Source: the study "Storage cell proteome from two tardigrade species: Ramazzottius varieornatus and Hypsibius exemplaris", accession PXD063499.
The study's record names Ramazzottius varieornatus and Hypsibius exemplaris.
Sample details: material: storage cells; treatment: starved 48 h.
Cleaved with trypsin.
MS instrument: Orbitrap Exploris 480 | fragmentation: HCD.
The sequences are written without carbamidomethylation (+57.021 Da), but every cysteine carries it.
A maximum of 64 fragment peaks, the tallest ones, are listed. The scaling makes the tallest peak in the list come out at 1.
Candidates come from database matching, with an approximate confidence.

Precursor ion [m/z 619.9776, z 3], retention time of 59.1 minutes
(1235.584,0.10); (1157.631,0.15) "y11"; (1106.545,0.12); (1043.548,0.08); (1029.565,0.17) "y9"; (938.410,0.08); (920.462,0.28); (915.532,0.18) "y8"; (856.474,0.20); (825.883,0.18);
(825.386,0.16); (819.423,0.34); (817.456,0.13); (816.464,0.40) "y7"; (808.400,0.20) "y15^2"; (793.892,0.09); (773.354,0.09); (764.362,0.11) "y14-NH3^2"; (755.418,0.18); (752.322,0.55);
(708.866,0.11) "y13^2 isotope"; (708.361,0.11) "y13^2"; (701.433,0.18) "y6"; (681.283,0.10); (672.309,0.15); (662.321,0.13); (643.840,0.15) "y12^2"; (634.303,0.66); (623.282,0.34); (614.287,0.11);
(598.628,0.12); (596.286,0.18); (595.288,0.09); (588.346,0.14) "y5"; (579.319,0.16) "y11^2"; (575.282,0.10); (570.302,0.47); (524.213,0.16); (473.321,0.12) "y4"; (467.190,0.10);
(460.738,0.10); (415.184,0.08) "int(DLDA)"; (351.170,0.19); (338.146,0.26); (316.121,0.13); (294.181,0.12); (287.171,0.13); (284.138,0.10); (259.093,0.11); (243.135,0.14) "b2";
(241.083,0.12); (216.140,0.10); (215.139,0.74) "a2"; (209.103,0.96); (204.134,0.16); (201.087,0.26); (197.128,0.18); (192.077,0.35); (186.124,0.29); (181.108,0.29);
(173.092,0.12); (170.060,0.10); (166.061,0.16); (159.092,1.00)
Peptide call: EIAEEEGANVDLDAVRK
Confidence: 99%
Lower-ranked matches: none
Modifications: none; Elemental formula: C77H128N22O31; Calculated monoisotopic mass: 1856.9116 Da; Intensity explained: 23%; Bond coverage: 10 of 16; Source protein: AAA+ ATPase domain-containing protein (RvY_14715-1, A0A1D1VSE1); Residues: 90-106; Observed mass: 1856.911 Da